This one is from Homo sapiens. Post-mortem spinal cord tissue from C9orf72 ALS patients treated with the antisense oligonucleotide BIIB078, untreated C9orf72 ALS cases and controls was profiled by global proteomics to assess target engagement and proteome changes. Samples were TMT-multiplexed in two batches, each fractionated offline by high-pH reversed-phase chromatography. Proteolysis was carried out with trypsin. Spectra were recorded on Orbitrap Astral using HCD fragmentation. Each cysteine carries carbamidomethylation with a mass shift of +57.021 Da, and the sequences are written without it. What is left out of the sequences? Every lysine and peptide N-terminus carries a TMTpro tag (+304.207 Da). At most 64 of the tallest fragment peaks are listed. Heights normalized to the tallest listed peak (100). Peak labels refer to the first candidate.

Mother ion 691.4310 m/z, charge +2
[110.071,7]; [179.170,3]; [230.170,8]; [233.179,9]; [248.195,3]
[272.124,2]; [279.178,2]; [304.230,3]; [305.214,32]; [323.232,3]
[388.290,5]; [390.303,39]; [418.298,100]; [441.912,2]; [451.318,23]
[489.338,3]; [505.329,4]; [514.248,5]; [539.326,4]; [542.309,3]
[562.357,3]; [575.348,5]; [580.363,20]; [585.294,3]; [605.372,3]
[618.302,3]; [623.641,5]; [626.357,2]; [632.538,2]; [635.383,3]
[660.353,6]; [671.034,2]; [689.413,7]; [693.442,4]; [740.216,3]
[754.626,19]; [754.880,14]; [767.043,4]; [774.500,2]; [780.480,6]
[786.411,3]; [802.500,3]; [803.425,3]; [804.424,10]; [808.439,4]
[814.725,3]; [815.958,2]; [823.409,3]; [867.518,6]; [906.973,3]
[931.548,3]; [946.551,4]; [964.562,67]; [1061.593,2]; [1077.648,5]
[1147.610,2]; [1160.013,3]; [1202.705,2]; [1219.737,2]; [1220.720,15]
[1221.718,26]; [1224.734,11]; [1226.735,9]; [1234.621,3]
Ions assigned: {"int(PSS)": 272.124, "tag ion": 305.214, "a1": 390.303, "b1": 418.298, "y1": 451.318, "int(PSSIE)": 514.248, "y2-H2O": 562.357, "y2": 580.363, "b4": 689.413, "y3": 693.442, "a5": 774.500, "y4": 780.480, "b5": 802.500, "y5": 867.518, "b6": 931.548, "y6-H2O": 946.551, "y6": 964.562}
Possible sequences:
#1 LPSSIEK (confident)
Precursor mass error: +0.1 ppm
Backbone bonds with an ion: 6 of 6
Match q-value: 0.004
Taxon: Homo sapiens
Observed mass: 1380.847 Da
Residues the ladder does not order: none